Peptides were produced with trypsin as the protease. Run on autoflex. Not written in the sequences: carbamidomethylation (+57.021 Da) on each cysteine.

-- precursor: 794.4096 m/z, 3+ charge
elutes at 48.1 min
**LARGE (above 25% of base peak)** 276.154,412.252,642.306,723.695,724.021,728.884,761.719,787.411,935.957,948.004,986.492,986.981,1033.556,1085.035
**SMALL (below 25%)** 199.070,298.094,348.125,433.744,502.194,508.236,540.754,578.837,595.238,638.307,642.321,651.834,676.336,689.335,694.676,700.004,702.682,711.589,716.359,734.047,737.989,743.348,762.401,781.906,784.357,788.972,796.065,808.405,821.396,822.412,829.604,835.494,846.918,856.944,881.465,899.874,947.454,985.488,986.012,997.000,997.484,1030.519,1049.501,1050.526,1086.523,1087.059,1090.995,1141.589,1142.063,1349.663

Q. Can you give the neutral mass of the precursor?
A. Applying (m/z − 1.00728) × 3 yields 2380.207 Da.

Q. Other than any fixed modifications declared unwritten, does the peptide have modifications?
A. No modification to report.

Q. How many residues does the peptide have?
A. 21 residues long.

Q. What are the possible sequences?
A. VLAQVCHPKPGDEDFSIVLEK, 99%

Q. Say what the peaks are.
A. 276.154 [y2 +EK], 835.494 [y7], 787.411 [y14(2+)], 935.957 [y16(2+) +CH], 985.488 [y17(2+) +V], 1049.501 [y18(2+) +Q], 1085.035 [y19(2+) +A], 723.695 [y19(3+)], 1141.589 [y20(2+) +L], 412.252 [b4], 808.405 [b7 +VCH], 1033.556 [b9 +PK], 651.834 [b12(2+) +PGD], 716.359 [b13(2+) +E], 947.454 [b17(2+)], 997.000 [b18(2+) +V], 846.918 [y15-H2O(2+)]